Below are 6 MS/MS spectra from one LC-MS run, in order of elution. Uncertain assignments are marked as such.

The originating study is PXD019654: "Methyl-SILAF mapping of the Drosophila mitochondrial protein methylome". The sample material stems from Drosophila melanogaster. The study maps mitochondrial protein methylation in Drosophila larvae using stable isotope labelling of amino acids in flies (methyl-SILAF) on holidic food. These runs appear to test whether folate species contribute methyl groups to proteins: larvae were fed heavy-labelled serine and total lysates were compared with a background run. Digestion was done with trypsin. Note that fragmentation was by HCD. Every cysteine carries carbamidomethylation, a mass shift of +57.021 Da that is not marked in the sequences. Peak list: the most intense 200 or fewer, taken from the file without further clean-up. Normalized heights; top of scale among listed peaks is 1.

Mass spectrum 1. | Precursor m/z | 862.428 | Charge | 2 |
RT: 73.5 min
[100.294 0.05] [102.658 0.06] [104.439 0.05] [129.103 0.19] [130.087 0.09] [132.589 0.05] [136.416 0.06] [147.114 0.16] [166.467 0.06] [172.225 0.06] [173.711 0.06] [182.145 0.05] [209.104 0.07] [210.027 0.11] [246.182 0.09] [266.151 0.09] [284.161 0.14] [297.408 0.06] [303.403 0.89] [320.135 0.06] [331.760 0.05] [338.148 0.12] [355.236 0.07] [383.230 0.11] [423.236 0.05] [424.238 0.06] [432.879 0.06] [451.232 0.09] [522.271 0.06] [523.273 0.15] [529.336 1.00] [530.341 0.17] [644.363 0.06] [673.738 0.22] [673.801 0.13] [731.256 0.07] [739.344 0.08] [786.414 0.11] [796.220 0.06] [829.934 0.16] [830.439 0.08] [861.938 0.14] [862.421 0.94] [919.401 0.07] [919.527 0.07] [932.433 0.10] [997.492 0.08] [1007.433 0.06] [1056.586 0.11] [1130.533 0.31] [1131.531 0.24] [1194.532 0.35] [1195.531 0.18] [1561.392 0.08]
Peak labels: 147.114 y_1 +K; 246.182 y_2 +V; 529.336 y_5 +PSV; 644.363 y_6 +D; 919.527 y_8 +KF; 1056.586 y_9 +H; 932.433 b_7; 1194.532 b_9 +FD; 739.344 b_12++ +PSV; 129.103 y_1-H2O; 130.087 y_1-NH3; 1130.533 b_9-CH4SO; 829.934 p-CH4SO++; 861.938 p++; 266.151 int. PSV-H2O; 284.161 int. PSV; 383.230 int. PSVV; 530.341 y_5 isotope; 830.439 p-CH4SO++ isotope; 1131.531 b_9-CH4SO isotope; 1195.531 b_9 isotope
Match: KM[Oxidation]DFEHKFDPSVVK with an M+1 precursor
Probability correct: 0.90
Mods: oxidation on M2 | Matched intensity: 48% | From protein: Short/branched chain specific acyl-CoA dehydrogenase, mitochondrial (GH07925p, Q9VVU1) | Residues whose order the peaks leave open: K1-E5, P10-V12

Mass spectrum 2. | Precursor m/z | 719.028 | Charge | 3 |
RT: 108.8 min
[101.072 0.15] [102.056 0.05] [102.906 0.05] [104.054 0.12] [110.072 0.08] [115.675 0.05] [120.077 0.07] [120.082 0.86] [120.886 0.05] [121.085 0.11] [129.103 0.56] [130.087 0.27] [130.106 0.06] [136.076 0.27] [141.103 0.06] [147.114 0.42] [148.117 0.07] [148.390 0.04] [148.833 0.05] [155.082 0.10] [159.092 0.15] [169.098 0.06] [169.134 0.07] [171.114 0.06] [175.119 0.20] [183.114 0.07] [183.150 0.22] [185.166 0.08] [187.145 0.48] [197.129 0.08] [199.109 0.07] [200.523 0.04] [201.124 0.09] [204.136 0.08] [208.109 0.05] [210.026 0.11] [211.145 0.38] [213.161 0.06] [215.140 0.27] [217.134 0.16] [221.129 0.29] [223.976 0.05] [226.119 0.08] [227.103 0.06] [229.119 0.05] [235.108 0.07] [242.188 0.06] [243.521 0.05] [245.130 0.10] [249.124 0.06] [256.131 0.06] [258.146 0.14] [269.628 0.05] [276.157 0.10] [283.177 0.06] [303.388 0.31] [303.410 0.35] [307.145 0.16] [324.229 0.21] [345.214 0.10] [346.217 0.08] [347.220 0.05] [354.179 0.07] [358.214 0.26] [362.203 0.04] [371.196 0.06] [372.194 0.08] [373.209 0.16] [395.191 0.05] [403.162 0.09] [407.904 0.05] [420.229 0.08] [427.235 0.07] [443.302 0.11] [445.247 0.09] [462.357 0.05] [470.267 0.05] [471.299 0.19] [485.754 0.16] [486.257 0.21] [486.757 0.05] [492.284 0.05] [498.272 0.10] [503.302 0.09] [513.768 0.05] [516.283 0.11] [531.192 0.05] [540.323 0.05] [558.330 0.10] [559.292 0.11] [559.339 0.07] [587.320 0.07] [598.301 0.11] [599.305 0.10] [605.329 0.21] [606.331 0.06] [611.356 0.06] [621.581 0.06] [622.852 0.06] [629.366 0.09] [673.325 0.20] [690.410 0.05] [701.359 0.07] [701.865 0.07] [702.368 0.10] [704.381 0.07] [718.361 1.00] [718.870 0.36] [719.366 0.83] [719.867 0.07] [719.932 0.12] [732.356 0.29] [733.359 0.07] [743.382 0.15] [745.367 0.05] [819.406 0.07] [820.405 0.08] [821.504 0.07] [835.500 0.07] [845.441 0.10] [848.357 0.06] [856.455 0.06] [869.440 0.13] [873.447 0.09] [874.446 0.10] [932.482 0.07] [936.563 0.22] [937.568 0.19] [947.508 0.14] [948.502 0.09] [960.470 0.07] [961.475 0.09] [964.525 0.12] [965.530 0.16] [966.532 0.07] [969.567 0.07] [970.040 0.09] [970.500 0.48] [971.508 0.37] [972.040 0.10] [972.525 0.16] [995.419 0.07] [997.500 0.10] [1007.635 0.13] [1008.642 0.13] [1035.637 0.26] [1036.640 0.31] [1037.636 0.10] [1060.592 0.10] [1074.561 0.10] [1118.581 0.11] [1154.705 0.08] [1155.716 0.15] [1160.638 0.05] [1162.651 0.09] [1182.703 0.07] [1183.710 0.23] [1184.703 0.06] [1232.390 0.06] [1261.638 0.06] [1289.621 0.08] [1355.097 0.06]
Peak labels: 147.114 y_1 +K; 307.145 y_2 +C; 420.229 y_3 +L; 704.381 y_6 +GQV; 819.406 y_7 +D; 947.508 y_8 +K; 1060.592 y_9 +L; 702.368 y_12++ +EDV; 245.130 b_2 +FP; 995.419 b_9; 129.103 y_1-H2O; 130.087 y_1-NH3; 217.134 a_2; 101.072 imm(Q); 102.056 imm(E); 120.082 imm(F); 136.076 imm(Y); 121.085 imm(F) isotope; 130.106 y_1-H2O isotope; 148.117 y_1 isotope; 820.405 y_7 isotope
Match: FPAGQSYEDVLKDGQVLCK with an M+1 precursor
Probability correct: 0.98
Mods: only the fixed ones | Matched intensity: 18% | From protein: Muscle-specific protein 20 (Mp20, P14318) | Residues whose order the peaks leave open: F1-P2, A3-Y7, E8-D9, G14-V16

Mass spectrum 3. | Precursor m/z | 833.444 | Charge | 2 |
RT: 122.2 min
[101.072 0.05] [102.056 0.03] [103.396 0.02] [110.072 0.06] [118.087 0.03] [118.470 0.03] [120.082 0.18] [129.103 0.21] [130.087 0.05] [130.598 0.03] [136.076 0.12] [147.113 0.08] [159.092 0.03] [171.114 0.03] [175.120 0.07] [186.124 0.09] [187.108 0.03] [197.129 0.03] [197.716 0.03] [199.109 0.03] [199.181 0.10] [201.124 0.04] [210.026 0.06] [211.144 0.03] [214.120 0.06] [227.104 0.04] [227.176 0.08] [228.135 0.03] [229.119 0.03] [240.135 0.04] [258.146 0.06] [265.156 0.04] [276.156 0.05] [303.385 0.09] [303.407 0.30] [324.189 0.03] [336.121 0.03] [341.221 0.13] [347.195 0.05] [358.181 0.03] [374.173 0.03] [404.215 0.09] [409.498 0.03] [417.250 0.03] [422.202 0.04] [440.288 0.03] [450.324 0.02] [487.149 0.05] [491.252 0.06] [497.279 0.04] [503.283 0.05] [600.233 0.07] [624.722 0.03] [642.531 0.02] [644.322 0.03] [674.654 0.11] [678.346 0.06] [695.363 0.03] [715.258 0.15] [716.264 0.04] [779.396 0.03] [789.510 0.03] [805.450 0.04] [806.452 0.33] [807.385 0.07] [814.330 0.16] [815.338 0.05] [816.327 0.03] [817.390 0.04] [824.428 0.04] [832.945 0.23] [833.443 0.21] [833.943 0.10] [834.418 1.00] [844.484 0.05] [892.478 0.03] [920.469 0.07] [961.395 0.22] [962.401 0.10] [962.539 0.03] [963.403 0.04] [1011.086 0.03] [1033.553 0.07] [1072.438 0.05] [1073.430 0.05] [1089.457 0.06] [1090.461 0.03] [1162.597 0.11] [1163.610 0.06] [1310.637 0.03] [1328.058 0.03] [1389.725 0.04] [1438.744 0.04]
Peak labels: 147.113 y_1 +K; 276.156 y_2 +E; 347.195 y_3 +A; 404.215 y_4 +G; 503.283 y_5 +V; 644.322 b_5; 807.385 b_6 +Y; 920.469 b_7 +L; 1033.553 b_8 +L; 1162.597 b_9 +E; 1389.725 b_12 +VGA; 695.363 b_12++; 129.103 y_1-H2O; 130.087 y_1-NH3; 258.146 y_2-H2O; 892.478 a_7; 824.428 p-NH3++; 832.945 p++; 102.056 imm(E); 136.076 imm(Y); 833.443 p++ isotope; 833.943 p++ 2nd isotope; 1163.610 b_9 isotope
Match: RNEMIYLLEVGAEK with an M+1 precursor
Probability correct: 0.99
Mods: none | Matched intensity: 27% | From protein: Tryptophan--tRNA ligase, mitochondrial (TrpRS-m, Q9VVL8) | Residues whose order the peaks leave open: R1-I5

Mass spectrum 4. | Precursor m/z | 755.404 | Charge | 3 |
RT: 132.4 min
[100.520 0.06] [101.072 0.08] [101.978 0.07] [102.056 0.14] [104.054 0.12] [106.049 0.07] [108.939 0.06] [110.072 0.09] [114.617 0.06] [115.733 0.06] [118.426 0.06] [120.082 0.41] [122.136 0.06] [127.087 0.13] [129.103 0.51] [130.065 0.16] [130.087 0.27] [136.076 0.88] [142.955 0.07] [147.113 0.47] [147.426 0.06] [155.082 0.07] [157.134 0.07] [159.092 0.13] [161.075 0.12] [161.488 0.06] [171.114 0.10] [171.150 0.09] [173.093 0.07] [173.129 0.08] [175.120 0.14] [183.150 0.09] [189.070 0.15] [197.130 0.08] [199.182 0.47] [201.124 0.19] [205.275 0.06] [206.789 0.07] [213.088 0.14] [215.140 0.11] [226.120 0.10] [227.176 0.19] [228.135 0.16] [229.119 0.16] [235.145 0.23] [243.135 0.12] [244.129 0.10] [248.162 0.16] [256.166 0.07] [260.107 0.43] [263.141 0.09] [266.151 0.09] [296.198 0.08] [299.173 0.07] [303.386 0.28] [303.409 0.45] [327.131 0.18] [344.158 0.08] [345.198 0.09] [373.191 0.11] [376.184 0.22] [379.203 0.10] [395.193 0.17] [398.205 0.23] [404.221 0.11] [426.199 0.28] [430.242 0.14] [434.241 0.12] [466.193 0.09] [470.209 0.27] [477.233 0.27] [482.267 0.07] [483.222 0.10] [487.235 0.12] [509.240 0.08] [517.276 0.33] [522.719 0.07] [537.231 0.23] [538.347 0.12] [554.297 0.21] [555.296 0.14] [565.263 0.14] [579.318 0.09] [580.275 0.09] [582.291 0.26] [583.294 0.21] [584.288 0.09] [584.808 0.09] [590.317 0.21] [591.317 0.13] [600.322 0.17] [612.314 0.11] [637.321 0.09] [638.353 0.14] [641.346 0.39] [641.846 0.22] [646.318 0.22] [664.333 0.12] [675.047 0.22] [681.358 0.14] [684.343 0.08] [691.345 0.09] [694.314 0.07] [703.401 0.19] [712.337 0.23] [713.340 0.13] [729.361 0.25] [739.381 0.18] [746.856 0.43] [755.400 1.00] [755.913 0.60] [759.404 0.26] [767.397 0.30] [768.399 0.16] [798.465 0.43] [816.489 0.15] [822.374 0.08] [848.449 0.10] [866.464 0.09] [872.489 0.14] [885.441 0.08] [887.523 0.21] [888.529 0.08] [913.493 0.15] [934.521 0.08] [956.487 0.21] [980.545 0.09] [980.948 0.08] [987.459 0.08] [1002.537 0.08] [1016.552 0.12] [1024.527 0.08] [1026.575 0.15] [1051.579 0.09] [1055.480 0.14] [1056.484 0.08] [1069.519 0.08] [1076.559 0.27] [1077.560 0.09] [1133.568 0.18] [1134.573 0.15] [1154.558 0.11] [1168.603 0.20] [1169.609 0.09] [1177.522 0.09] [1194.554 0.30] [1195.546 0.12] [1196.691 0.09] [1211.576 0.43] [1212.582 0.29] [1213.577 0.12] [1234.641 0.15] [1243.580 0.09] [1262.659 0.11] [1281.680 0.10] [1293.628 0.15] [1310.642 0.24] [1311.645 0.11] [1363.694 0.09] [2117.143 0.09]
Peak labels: 147.113 y_1 +K; 376.184 y_3 +ND; 477.233 y_4 +T; 590.317 y_5 +L; 703.401 y_6 +L; 816.489 y_7 +L; 887.523 y_8 +A; 739.381 b_6; 1133.568 b_10; 129.103 y_1-H2O; 130.087 y_1-NH3; 244.129 y_2-H2O; 101.072 imm(Q); 102.056 imm(E); 136.076 imm(Y); 591.317 y_5 isotope; 888.529 y_8 isotope; 1134.573 b_10 isotope
Match: YKGYQVPPAEIEALLLTNDK with an M+2 precursor
Probability correct: 0.90
Mods: none | Matched intensity: 17% | From protein: Luciferin 4-monooxygenase (Dmel\CG6178, Q9VCC6) | Residues whose order the peaks leave open: Y1-V6, P7-E10, I11-E12, N18-D19

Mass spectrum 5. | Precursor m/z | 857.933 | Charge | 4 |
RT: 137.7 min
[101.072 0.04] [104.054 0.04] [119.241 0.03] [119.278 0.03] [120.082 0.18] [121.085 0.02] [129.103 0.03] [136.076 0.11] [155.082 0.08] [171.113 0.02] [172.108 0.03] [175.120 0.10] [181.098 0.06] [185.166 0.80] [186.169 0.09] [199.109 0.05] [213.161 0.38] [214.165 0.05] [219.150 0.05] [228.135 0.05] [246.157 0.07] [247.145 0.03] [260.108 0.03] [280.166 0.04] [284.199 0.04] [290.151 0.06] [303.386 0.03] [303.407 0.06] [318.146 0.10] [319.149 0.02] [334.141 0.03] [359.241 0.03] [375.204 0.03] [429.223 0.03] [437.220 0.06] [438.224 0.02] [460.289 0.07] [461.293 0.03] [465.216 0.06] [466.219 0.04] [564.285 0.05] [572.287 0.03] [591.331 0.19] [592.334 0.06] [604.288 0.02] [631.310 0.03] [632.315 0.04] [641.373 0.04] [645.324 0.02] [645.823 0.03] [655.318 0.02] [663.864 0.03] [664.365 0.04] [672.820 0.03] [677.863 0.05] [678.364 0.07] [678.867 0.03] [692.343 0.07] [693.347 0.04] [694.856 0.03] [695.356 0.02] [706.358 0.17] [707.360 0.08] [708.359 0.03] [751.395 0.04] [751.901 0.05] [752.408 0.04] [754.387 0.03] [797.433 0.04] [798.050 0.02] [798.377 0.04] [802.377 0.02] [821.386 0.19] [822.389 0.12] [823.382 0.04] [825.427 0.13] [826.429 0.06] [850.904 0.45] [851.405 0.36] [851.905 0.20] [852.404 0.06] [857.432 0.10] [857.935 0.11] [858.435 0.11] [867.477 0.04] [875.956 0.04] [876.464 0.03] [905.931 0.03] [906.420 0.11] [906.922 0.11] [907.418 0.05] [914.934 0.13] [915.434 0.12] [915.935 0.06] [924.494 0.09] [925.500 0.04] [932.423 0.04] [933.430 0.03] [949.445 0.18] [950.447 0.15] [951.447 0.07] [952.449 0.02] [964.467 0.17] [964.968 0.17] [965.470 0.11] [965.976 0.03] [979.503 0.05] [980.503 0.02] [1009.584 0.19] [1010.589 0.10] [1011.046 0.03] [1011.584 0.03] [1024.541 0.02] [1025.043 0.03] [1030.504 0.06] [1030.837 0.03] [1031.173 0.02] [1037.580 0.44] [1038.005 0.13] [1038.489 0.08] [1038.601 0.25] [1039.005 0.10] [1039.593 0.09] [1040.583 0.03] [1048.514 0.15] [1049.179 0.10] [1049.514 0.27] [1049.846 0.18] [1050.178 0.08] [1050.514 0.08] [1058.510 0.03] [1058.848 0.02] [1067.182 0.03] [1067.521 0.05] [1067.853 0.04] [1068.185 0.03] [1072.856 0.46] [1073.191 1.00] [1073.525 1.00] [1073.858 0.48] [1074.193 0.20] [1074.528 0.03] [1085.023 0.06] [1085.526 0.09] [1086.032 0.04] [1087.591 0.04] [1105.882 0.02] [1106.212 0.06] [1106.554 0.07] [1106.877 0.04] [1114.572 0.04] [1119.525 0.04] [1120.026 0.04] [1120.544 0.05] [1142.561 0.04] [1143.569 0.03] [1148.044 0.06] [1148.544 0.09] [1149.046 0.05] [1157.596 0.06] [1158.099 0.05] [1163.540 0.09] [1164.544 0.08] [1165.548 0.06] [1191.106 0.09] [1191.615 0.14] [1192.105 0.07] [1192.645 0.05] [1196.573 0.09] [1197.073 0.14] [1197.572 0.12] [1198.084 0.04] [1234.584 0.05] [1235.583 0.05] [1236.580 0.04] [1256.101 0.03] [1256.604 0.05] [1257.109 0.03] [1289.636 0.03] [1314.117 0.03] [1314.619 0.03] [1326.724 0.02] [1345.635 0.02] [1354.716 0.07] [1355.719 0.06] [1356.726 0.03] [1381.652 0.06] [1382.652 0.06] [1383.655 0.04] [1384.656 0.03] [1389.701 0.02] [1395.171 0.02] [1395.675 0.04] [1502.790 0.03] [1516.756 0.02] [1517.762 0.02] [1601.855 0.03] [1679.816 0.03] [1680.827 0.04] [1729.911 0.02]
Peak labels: none
Match: no confident match

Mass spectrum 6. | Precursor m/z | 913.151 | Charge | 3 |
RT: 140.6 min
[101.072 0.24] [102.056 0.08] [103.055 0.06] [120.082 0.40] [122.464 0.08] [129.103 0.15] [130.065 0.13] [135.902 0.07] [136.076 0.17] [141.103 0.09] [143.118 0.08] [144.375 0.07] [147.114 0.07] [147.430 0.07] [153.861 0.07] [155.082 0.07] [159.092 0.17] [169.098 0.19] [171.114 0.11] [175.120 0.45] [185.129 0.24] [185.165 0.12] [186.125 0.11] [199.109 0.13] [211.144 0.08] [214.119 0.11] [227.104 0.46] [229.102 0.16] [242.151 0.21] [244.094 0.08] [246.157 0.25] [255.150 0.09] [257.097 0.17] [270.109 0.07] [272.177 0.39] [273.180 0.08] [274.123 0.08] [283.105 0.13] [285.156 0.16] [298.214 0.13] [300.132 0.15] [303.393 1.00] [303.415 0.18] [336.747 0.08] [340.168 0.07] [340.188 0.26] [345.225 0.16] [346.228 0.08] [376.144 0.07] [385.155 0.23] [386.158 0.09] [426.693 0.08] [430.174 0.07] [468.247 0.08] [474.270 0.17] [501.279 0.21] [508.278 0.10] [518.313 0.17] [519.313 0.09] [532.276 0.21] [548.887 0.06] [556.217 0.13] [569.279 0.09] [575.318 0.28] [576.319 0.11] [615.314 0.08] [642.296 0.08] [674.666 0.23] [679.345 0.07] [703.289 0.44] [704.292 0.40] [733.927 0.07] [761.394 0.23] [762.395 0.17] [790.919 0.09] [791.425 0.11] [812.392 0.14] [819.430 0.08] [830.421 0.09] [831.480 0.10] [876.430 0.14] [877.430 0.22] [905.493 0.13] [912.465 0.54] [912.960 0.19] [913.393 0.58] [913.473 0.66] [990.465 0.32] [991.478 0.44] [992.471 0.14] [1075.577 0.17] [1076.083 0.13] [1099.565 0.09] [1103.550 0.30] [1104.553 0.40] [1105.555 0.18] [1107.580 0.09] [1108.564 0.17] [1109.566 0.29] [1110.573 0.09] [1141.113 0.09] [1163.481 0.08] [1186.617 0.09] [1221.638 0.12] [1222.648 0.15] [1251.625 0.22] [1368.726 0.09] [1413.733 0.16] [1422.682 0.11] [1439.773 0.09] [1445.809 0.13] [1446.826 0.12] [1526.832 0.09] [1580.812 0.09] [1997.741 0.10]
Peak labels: 175.120 y_1 +R; 518.313 y_4 +PVF; 831.480 y_7 +DVV; 1099.565 y_9 +HM; 1186.617 y_10 +S; 1413.733 y_12 +LN; 1526.832 y_13 +I; 905.493 y_16++ +PSV; 1109.566 b_20++; 501.279 y_4-NH3; 569.279 b_5-H2O; 272.177 a_2; 102.056 imm(E); 120.082 imm(F); 159.092 imm(W); 273.180 a_2 isotope; 519.313 y_4 isotope
Match: WLGTEPELPSVILNSHMDVVPVFR with an M+2 precursor
Probability correct: 0.85
Mods: none | Matched intensity: 16% | Residues whose order the peaks leave open: W1-L8, P9-V11, L13-N14, H16-M17, D18-V20, P21-F23